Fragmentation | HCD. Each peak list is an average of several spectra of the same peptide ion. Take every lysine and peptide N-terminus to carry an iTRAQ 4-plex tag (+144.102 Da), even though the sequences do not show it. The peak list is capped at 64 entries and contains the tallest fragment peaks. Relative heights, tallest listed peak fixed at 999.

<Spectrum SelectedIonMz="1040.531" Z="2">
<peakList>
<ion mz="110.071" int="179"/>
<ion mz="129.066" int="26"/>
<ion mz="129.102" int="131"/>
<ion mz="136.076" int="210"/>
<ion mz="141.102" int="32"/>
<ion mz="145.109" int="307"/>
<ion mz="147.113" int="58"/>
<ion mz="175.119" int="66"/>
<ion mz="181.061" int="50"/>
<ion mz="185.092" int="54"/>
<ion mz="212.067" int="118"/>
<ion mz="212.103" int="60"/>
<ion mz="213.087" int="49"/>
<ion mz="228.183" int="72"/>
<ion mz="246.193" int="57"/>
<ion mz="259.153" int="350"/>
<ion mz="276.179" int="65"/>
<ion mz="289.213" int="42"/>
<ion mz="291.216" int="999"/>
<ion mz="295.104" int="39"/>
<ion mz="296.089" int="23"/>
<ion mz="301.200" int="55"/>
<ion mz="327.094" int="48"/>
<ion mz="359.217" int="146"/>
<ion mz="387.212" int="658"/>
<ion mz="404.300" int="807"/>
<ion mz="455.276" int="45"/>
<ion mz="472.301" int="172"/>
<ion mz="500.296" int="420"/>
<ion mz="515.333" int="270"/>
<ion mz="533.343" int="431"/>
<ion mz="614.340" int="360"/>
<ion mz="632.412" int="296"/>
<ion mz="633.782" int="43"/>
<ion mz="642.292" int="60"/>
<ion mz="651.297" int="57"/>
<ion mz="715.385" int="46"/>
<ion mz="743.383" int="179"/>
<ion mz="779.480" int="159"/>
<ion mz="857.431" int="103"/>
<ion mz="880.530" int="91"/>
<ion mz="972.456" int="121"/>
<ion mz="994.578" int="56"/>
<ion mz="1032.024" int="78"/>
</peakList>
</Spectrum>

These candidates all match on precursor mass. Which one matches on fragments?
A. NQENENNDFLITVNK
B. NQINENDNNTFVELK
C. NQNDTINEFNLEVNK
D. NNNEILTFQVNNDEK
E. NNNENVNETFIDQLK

NQINENDNNTFVELK, option B. Matched b and y ions per candidate: 3 for A, 14 for B, 3 for C, 2 for D and 3 for E.

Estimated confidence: 99%
Labelled peaks: y1 291.216; y2 404.300; y3 533.343; y4 632.412; y5 779.480; y6 880.530; y7 994.578; b1 259.153; b2 387.212; b3 500.296; b4 614.340; b5 743.383; b6 857.431; b7 972.456; y3-H2O 515.333; a2 359.217; a3 472.301; a5 715.385; precursor-NH3++ 1032.024; tag ion 145.109